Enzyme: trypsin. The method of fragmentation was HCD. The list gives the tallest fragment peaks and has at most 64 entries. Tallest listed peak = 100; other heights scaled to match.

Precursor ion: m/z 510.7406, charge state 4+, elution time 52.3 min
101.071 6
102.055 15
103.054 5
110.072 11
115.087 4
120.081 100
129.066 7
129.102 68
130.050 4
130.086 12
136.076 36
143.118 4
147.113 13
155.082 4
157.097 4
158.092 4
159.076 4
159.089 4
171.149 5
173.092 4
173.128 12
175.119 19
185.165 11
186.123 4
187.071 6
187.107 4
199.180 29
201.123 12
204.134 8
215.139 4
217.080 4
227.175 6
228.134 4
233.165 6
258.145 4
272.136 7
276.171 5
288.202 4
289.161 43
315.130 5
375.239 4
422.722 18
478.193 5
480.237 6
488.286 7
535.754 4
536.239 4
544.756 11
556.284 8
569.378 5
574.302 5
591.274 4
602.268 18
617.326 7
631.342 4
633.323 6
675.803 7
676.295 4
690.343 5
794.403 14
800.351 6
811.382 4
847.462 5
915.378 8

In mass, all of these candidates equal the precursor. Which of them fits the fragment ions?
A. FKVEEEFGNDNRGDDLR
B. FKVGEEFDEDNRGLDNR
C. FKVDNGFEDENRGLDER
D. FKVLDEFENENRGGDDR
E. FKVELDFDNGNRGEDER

Option B. Matched b and y ions: 5 for A, 10 for B, 4 for C, 3 for D and 4 for E.

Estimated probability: 0.99
Annotation: 175.119 -> y1 +R | 289.161 -> y2 +N | 422.722 -> y7^2 | 480.237 -> y8^2 +D | 544.756 -> y9^2 +E | 602.268 -> y10^2 +D | 675.803 -> y11^2 +F | 276.171 -> b2 +FK | 375.239 -> b3 +V | 690.343 -> b6 +GEE | 158.092 -> y1-17 | 272.136 -> y2-17 | 556.284 -> y5-18 | 535.754 -> y9-18^2 | 536.239 -> y9-17^2 | 102.055 -> imm E | 120.081 -> imm F